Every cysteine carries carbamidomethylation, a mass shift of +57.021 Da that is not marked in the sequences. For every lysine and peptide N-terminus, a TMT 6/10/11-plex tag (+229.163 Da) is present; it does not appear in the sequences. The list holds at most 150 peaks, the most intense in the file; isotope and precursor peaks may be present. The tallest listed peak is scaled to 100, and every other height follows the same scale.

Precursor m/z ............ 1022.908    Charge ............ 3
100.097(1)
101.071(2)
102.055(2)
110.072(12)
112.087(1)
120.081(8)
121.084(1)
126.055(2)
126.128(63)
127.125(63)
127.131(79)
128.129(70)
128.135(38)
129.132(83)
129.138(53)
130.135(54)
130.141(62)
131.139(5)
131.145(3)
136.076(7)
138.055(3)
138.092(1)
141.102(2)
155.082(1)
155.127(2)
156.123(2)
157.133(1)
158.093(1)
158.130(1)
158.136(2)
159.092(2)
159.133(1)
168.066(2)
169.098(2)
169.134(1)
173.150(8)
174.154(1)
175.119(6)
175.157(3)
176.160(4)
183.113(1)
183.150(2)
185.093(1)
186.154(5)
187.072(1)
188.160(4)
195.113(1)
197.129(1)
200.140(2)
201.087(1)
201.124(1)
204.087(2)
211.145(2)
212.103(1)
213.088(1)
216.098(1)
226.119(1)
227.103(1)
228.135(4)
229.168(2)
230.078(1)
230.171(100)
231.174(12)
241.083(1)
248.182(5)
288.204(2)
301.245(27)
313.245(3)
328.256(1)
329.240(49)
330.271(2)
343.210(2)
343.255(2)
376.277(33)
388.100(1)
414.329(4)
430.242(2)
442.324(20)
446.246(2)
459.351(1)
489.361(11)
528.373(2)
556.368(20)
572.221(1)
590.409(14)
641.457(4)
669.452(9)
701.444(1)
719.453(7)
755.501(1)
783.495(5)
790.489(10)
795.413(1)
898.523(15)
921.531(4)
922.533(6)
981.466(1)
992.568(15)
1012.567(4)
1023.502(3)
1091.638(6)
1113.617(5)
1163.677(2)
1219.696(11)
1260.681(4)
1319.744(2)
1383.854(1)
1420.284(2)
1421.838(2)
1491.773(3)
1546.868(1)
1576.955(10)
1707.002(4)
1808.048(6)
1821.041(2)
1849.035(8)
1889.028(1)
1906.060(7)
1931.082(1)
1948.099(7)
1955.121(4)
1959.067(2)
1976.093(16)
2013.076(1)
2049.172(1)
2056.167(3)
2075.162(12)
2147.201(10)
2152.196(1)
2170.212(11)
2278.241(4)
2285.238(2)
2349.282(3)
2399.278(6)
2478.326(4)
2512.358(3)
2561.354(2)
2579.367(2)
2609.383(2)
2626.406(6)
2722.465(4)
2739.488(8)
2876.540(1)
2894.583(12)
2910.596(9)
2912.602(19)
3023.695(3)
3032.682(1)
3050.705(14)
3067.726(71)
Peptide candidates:
1) VINLNDNTFTEKGAVAMAETLK | near certain
Modified residues: only the fixed ones; Molecular formula: C127[13C]12H231N30[15N]3O41S; Share of listed intensity explained: 73%; Cleavages seen: 19 of 21; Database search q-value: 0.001; Protein's organism: Homo sapiens; Precursor neutral mass: 3065.702 Da
Fragment ions: 102.055 [immonium E] | 120.081 [immonium F] | 121.084 [immonium F isotope] | 126.128 [tag reporter] | 127.125 [tag reporter] | 127.131 [tag reporter] | 128.129 [tag reporter] | 128.135 [tag reporter] | 129.132 [tag reporter] | 129.138 [tag reporter] | 130.135 [tag reporter] | 130.141 [tag reporter] | 131.139 [tag reporter] | 131.145 [tag reporter] | 200.140 [int. IN-CO] | 201.087 [int. AE] | 216.098 [int. NT] | 228.135 [int. IN] | 230.078 [int. ND] | 230.171 [whole tag] | 231.174 [whole tag isotope] | 301.245 [a1] | 329.240 [b1] | 376.277 [y1] | 414.329 [a2] | 442.324 [b2] | 489.361 [y2] | 528.373 [a3] | 556.368 [b3] | 590.409 [y3] | 641.457 [a4] | 669.452 [b4] | 701.444 [y4-H2O] | 719.453 [y4] | 755.501 [a5] | 783.495 [b5] | 790.489 [y5] | 898.523 [b6] | 921.531 [y6] | 992.568 [y7] | 1012.567 [b7] | 1091.638 [y8] | 1113.617 [b8] | 1219.696 [y10] | 1260.681 [b9] | 1576.955 [y11] | 1948.099 [a14] | 1959.067 [b14-NH3] | 1976.093 [b14] | 2075.162 [b15] | 2152.196 [y16-NH3] | 2561.354 [b20-NH3]

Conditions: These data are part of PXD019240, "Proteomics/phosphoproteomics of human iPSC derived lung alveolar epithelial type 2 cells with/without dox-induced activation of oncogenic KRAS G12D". The sample comes from Homo sapiens. Sample details: strain: iPSC line with NKX2-1 GFP and SFTPC tdTomato reporters; material: iPSC-derived alveolar epithelial type 2 cells; genotype: doxycycline-inducible KRAS G12D in AAVS1; extract: whole proteome; tmt mix: doxycycline vs vehicle. Protease for the digest: trypsin. MS/MS acquired on Q Exactive HF-X. Fragment peaks have been charge-reduced to 1+ wherever their charge could be determined.